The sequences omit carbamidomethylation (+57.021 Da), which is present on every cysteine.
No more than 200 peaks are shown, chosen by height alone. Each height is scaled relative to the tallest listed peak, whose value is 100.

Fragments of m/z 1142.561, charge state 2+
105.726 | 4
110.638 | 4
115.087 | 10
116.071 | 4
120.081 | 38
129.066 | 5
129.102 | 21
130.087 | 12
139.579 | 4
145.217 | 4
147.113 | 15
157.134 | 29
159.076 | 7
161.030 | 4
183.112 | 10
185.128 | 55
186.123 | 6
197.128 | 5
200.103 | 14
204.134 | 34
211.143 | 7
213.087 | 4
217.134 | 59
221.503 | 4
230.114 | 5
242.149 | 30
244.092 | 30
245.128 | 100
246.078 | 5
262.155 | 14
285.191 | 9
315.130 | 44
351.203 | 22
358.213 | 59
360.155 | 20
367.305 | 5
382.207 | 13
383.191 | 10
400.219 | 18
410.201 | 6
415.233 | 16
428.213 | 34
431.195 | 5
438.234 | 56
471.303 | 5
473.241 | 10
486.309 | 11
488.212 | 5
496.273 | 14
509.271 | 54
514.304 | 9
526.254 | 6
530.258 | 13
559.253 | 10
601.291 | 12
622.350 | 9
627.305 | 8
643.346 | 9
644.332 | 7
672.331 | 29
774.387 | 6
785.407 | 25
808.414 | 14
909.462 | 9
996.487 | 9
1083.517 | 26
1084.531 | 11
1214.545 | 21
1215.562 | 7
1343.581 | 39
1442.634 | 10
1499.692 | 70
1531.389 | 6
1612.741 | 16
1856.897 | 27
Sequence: LAGADPFLGVEMSSTGEIASFGK
Est. probability: 0.99
Other candidates: none
Mods: none; Molecular formula: C101H158N24O34S; Calculated monoisotopic mass: 2283.1093 Da; Explained intensity: 79%; Cleavages seen: 17 of 22; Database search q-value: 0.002; Neutral mass: 2283.107 Da; Residues the ladder does not order: L1-A2, A4-D5, P6-F7, G9-V10, G16-E17
Fragment matches: [(120.081, "imm(F)"), (129.066, "int AG"), (129.102, "y1-18"), (130.087, "y1-17"), (147.113, "y1"), (157.134, "a2"), (159.076, "int TG"), (185.128, "b2"), (186.123, "y2-18"), (200.103, "int AGA"), (204.134, "y2"), (213.087, "int DP"), (217.134, "int PF-28"), (242.149, "b3"), (244.092, "int GAD"), (245.128, "int PF"), (315.130, "int AGAD"), (351.203, "y3"), (358.213, "int PFL"), (360.155, "int DPF"), (400.219, "a5"), (410.201, "b5-18"), (415.233, "int PFLG"), (428.213, "b5"), (438.234, "y4"), (509.271, "y5"), (622.350, "y6"), (643.346, "int PFLGVE"), (644.332, "a7"), (672.331, "b7"), (785.407, "b8"), (808.414, "y8"), (909.462, "y9"), (996.487, "y10"), (1083.517, "y11"), (1214.545, "y12"), (1343.581, "y13"), (1499.692, "y15"), (1856.897, "y18")]

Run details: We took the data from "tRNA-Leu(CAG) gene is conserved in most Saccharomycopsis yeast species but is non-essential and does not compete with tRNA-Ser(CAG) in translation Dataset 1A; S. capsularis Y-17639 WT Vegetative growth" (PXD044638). Sample origin: Saccharomycopsis capsularis. Digested with trypsin. What were the spectra measured on? Q Exactive. These are deconvoluted peaks, so an ion of higher charge, the precursor included, can appear at its 1+ m/z.